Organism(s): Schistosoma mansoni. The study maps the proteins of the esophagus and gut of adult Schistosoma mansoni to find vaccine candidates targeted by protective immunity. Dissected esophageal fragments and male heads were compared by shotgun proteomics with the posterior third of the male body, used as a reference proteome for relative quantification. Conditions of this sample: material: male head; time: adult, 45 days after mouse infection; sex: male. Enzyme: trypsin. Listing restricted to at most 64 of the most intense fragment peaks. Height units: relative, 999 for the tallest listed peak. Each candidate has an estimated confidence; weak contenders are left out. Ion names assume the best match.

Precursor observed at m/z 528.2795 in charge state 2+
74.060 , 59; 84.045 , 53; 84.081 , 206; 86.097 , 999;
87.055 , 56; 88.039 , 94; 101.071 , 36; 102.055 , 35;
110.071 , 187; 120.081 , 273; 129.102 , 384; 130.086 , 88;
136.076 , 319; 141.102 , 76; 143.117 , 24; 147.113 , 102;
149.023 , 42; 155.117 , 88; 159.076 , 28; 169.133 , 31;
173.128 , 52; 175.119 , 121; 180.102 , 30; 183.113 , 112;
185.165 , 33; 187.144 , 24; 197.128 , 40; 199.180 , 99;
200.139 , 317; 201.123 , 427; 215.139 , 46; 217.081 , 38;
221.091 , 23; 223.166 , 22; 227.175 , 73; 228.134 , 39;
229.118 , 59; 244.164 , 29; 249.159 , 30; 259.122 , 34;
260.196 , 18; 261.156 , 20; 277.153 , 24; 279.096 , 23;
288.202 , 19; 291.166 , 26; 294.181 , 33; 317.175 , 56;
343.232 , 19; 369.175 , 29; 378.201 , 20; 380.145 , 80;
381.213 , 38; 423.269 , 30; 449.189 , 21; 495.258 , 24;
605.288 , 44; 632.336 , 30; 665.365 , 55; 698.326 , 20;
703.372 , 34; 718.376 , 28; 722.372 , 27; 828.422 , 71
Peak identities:
- y1, 147.113
- y2, 294.181
- y3, 381.213
- y4, 495.258
- y6, 665.365
- y7, 828.422
- b2, 228.134
- y1-H2O, 129.102
- y1-NH3, 130.086
- y2-NH3, 277.153
- a1, 87.055
- a2, 200.139
- int. YG, 221.091
- K-NH3 immonium, 84.081
- L/I immonium, 86.097
- F immonium, 120.081
- Y immonium, 136.076
Match: NIYGLNSFK
Confidence: very strong
Precursor error: -0.3 ppm
Bond coverage: 6 of 8
From protein: Putative chloride intracellular channel (G4VGU2)
Organism: Schistosoma mansoni
Observed mass: 1054.544 Da
Order taken from the database: N1-I2, G4-L5